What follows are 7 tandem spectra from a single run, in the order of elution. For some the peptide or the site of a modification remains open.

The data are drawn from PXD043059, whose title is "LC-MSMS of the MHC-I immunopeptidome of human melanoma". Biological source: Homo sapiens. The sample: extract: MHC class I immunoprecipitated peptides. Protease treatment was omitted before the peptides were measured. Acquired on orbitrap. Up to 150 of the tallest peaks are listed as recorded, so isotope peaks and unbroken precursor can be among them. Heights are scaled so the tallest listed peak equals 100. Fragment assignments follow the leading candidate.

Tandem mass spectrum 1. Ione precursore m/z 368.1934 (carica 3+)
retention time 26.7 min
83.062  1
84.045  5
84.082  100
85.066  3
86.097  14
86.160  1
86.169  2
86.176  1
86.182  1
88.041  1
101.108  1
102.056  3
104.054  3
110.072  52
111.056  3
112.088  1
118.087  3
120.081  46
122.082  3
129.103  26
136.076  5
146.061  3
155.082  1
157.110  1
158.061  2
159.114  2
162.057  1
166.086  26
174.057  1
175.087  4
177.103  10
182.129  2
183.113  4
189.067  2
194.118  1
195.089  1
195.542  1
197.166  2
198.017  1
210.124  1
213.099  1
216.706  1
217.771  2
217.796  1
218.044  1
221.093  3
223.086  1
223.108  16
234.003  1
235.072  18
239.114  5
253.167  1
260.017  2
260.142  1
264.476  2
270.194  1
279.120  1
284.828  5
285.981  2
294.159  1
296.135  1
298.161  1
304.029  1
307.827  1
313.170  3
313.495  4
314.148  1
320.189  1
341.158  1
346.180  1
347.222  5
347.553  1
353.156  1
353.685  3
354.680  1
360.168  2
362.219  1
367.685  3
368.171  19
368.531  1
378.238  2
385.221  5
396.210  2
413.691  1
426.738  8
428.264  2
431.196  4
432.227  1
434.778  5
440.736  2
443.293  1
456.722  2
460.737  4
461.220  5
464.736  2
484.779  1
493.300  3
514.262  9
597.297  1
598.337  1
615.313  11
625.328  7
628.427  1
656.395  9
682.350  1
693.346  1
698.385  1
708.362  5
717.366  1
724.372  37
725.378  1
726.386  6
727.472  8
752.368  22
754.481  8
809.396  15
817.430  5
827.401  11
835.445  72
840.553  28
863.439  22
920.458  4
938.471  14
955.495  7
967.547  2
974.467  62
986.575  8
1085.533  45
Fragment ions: y1 = 166.086, y2 = 223.108, y7(2+) = 431.196, y8 = 974.467, b5(2+) = 298.161, b7(2+) = 440.736, b3-NH3 = 362.219, b7-NH3 = 863.439, b7-NH3(2+) = 432.227, b8-NH3 = 920.458, b8-NH3(2+) = 460.737, a1 = 101.108, E-H2O immonium = 84.045, K-NH3 immonium = 84.082, L/I immonium = 86.097, D immonium = 88.041, E immonium = 102.056, H immonium = 110.072, R-NH3 immonium = 112.088, F immonium = 120.081
Assignment: KIHTDERGF
Estimated confidence: 70%
Could also be: something else 30%

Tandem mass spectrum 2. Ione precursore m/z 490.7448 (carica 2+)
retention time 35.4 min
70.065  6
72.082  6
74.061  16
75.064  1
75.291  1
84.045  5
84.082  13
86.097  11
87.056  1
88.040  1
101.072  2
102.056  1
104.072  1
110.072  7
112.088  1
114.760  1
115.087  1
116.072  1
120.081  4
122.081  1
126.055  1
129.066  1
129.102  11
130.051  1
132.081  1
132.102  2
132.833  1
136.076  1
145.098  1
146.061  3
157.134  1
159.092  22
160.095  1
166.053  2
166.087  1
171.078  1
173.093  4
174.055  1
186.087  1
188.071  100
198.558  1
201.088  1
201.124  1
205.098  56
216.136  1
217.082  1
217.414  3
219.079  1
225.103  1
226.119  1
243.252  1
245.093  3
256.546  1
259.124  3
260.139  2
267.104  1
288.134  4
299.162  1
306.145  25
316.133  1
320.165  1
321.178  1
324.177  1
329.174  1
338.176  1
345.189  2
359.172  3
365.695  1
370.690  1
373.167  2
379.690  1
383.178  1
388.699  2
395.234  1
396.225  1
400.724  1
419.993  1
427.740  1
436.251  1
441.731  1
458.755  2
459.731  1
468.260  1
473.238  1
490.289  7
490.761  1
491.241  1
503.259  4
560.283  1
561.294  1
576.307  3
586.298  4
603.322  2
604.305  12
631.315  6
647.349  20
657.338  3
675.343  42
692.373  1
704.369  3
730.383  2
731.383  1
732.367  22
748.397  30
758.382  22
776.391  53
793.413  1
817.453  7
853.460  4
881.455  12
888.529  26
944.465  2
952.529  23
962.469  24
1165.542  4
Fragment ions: none made
Assignment: unassigned

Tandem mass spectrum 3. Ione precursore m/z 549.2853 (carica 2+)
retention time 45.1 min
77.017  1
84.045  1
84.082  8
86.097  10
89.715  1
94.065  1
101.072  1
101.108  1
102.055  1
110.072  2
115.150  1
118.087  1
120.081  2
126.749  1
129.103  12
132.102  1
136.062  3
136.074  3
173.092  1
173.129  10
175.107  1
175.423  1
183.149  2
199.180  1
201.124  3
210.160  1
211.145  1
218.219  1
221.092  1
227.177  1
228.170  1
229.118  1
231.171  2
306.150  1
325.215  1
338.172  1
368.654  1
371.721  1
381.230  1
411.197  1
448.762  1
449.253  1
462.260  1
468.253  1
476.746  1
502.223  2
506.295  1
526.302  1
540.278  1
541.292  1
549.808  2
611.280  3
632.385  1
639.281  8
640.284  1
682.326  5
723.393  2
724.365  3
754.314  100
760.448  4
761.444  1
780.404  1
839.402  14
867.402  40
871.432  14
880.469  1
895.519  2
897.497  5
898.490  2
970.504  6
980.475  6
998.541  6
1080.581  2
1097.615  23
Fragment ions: y1 = 118.087, y2 = 231.171, b4 = 502.223, b5 = 639.281, b6 = 754.314, b7 = 867.402, b8 = 980.475, b6-H2O(2+) = 368.654, a7 = 839.402, precursor-H2O(2+) = 540.278, internal LL-CO = 199.180, internal DL-CO = 201.124, internal LL = 227.177, internal DL = 229.118, E-H2O immonium = 84.045, L/I immonium = 86.097, E immonium = 102.055, H immonium = 110.072, b5+i = 640.284
Assignment: RESEHDLLV
Estimated confidence: 90%
Looks chimeric with: KVFLGRDTY [z=2] - b2 = 228.170, y5 = 611.280, y6 = 724.365, y7 = 871.432, y8 = 970.504

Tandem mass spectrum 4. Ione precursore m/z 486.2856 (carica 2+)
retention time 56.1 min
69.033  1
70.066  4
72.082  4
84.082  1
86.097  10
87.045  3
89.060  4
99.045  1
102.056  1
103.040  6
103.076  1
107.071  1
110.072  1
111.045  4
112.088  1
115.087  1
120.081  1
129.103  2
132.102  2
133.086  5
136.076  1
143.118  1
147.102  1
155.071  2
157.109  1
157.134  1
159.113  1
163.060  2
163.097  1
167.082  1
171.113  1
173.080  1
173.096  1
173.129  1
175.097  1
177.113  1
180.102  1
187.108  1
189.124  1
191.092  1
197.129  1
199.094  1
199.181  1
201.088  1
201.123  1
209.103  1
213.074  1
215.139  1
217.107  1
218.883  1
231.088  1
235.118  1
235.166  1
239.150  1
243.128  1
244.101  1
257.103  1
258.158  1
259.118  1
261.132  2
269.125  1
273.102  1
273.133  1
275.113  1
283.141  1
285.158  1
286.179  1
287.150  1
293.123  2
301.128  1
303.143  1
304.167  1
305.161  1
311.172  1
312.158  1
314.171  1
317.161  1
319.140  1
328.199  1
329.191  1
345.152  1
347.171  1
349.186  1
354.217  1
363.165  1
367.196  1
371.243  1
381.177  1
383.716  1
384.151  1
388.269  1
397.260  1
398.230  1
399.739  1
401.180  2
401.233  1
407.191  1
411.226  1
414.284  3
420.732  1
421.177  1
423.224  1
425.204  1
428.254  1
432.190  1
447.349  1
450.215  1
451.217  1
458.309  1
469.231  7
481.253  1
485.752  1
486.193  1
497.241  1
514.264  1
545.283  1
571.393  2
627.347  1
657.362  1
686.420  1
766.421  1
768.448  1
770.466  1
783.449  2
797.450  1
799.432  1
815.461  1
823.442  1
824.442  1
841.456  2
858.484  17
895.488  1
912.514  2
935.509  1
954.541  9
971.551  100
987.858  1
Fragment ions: y1 = 132.102, y2 = 189.124, y4 = 458.309, y5 = 571.393, y6 = 686.420, y7 = 815.461, b3 = 401.180, b4 = 514.264, b5 = 627.347, b6 = 783.449, y2-H2O = 171.113, y3-NH3 = 328.199, y7-H2O = 797.450, b2-NH3 = 269.125, b3-NH3 = 384.151, b4-NH3 = 497.241, b6-NH3 = 766.421, b6-NH3(2+) = 383.716, b7-NH3 = 823.442, a2 = 258.158, L/I immonium = 86.097, E immonium = 102.056, R-NH3 immonium = 112.088, b7-NH3+i = 824.442
Assignment: REDLLRGI
Estimated confidence: 90%

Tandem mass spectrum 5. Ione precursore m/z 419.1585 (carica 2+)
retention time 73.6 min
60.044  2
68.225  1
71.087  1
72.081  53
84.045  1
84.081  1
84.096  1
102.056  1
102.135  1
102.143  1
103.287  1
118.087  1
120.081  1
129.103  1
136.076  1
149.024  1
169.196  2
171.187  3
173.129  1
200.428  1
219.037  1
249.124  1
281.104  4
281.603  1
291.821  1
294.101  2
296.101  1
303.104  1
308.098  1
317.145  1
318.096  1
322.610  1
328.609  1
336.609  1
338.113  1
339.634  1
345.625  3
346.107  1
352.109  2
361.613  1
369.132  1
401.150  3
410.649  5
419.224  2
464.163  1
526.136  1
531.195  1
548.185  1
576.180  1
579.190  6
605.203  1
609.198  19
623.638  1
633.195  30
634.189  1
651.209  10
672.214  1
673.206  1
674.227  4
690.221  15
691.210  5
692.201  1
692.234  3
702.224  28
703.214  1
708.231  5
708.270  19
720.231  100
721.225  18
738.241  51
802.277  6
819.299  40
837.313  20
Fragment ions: none made
Assignment: unknown

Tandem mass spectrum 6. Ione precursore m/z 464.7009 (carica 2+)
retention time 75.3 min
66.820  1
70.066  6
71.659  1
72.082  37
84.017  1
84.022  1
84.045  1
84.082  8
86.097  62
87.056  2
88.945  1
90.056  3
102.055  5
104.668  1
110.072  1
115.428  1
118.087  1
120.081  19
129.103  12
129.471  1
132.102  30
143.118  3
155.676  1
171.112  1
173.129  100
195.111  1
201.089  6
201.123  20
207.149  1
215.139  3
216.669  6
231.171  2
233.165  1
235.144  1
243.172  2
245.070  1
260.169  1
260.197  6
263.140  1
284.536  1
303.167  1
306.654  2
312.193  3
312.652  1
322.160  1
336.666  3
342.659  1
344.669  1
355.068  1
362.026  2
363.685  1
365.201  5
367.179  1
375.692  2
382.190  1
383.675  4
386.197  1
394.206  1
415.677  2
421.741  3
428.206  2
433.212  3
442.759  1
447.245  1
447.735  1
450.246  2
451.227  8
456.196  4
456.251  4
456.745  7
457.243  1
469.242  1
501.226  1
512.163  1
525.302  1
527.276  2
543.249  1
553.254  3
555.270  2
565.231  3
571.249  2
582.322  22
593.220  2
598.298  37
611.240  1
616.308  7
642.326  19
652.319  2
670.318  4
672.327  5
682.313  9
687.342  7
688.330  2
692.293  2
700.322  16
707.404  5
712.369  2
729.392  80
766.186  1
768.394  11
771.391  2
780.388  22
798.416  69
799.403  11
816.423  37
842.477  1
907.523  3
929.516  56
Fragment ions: none made
Assignment: no peptide assigned

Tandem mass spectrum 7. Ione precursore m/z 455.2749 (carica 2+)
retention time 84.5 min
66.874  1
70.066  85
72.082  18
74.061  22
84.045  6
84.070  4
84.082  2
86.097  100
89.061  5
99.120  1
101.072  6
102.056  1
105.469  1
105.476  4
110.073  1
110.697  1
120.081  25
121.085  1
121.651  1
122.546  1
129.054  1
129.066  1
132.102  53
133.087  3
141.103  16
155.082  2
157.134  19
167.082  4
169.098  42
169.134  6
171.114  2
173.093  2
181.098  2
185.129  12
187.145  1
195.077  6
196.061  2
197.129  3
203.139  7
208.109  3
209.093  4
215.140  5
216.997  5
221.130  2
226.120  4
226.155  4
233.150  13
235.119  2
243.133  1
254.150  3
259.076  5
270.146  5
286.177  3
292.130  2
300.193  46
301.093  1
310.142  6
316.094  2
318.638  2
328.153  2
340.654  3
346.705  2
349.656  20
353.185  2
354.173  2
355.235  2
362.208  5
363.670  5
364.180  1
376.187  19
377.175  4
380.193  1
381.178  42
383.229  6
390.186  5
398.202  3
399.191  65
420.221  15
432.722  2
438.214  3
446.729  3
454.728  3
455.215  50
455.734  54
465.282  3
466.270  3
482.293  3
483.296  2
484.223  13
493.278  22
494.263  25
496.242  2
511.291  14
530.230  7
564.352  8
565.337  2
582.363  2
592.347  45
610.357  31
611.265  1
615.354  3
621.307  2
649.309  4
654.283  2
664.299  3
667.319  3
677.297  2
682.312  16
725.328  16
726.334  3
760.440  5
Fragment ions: y1 = 132.102, y2 = 203.139, y3 = 300.193, b2 = 226.120, b4 = 398.202, b5 = 511.291, b6 = 610.357, y2-H2O = 185.129, b2-H2O = 208.109, b2-NH3 = 209.093, b3-NH3 = 310.142, b4-H2O = 380.193, b4-NH3 = 381.178, b5-H2O = 493.278, b5-NH3 = 494.263, b6-H2O = 592.347, b8-H2O = 760.440, a1 = 101.072, a5 = 483.296, a6 = 582.363, internal PA-CO = 141.103, internal TA-H2O = 155.082, internal PA = 169.098, internal VP-CO = 169.134, internal TA = 173.093, internal VP = 197.129, internal PTA = 270.146, internal TAL = 286.177, internal PTAL = 383.229, P immonium = 70.066, V immonium = 72.082, T immonium = 74.061, Q-NH3 immonium = 84.045, L/I immonium = 86.097
Assignment: QPTALVPAL
Estimated confidence: 95%